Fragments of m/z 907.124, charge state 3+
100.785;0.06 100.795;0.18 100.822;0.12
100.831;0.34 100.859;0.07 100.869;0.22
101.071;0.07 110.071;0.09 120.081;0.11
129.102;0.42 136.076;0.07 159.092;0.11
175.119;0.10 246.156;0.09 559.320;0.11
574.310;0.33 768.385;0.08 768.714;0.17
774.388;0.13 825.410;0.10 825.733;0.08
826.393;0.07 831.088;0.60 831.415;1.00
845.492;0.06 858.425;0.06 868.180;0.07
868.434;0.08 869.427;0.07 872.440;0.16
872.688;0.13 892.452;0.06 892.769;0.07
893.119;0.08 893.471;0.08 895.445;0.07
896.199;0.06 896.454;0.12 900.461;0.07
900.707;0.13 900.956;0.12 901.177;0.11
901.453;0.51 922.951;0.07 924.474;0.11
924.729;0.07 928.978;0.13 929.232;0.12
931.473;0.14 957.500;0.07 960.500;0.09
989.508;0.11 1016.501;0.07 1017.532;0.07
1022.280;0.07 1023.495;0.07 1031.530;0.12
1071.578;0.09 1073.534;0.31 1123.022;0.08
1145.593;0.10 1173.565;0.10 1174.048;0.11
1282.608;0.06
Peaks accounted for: y1 (175.119), y5 (574.310), y15^2 (931.473), y17^2 (1031.530), y21^3 (831.088), y22^3 (869.427), b8 (858.425), b18^2 (1073.534), y15-NH3^2 (922.951), y19-NH3^2 (1123.022), y20-NH3^2 (1173.565), precursor-NH3^3 (901.453), Imm-F (120.081), Imm-W (159.092), y21^3 13C (831.415)
Hits:
1) LDKTAEAEGWLRRFPMEDWVGGR (uncertain)

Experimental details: The sample was obtained from Akkermansia muciniphila ATCC BAA-835. Sample conditions: strain: MucT (ATCC BAA-835); material: cells; medium: basal medium; treatment: vehicle control; time: 12 h. Proteolytic enzyme: trypsin. Spectra from Orbitrap Exploris 480, fragmentation method HCD.